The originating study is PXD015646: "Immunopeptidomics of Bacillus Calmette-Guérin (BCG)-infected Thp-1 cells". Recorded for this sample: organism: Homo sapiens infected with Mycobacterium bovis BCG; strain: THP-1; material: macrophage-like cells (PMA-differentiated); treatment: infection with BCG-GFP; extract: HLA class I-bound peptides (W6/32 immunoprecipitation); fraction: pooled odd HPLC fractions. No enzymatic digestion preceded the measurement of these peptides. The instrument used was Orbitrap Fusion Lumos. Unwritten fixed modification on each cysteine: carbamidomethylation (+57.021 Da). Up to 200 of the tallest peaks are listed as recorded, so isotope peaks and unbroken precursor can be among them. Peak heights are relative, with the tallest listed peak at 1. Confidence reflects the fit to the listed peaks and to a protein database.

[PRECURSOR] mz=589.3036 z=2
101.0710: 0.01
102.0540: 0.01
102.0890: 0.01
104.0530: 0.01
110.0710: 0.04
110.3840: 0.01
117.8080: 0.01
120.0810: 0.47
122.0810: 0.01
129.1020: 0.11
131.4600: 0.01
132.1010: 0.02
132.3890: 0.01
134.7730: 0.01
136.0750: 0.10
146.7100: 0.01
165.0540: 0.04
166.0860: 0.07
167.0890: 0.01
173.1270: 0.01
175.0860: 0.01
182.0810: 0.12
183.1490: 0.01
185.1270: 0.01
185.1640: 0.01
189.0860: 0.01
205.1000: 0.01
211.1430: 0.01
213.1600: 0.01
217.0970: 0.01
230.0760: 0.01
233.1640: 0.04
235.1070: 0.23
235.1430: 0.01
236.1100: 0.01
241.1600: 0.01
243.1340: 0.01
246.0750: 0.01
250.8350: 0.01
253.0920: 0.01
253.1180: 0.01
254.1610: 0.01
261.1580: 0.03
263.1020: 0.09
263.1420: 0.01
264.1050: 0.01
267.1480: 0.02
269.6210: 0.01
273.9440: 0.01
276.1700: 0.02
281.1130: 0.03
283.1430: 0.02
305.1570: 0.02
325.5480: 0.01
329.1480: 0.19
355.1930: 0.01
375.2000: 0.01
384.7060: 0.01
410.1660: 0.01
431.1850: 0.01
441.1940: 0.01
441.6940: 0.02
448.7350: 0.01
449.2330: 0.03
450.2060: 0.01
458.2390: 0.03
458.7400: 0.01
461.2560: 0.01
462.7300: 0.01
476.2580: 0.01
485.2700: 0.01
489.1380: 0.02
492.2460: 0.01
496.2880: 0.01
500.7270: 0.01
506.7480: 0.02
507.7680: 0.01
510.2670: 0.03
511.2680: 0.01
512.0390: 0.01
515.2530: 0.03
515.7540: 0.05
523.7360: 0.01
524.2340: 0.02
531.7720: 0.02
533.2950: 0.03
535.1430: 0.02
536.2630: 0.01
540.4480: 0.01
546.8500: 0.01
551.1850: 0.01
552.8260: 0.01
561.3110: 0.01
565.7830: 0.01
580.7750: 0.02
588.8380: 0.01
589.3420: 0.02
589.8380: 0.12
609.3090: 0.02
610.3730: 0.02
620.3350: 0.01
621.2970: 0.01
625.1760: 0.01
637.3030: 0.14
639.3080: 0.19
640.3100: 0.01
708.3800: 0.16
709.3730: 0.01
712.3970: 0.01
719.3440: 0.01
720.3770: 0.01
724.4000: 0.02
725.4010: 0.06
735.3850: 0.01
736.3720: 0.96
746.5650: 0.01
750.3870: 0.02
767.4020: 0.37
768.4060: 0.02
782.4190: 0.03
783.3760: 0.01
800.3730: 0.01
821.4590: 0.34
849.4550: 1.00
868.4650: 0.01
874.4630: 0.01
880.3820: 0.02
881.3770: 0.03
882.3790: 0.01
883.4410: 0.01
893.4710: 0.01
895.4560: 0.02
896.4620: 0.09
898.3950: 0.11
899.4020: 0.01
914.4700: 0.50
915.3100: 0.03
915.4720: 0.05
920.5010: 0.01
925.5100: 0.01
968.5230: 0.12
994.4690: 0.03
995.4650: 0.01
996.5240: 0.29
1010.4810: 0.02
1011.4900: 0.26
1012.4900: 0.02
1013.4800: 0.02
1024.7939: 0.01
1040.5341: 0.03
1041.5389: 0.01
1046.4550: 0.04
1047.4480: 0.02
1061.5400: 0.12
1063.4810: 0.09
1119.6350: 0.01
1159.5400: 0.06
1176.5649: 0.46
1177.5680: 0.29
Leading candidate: HDREVVIFY, near certain
Mass error: -0.1 ppm; Cleavages seen: 7 of 8; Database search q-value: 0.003; Observed mass: 1176.593 Da
Ions assigned:
102.0540,imm(E)
110.0710,imm(H)
120.0810,imm(F)
136.0750,imm(Y)
182.0810,y1+
185.1640,internal-VI-CO
213.1600,internal-VI
233.1640,internal-IF-CO
253.0920,b2+
261.1580,internal-IF
269.6210,b4++
329.1480,y2+
609.3090,a5+
637.3030,b5+
708.3800,a6+
719.3440,b6-NH3+
736.3720,b6+
821.4590,a7+
849.4550,b7+
925.5100,y7+
968.5230,a8+
996.5240,b8+
1040.5341,y8+
1041.5389,y8+ 13C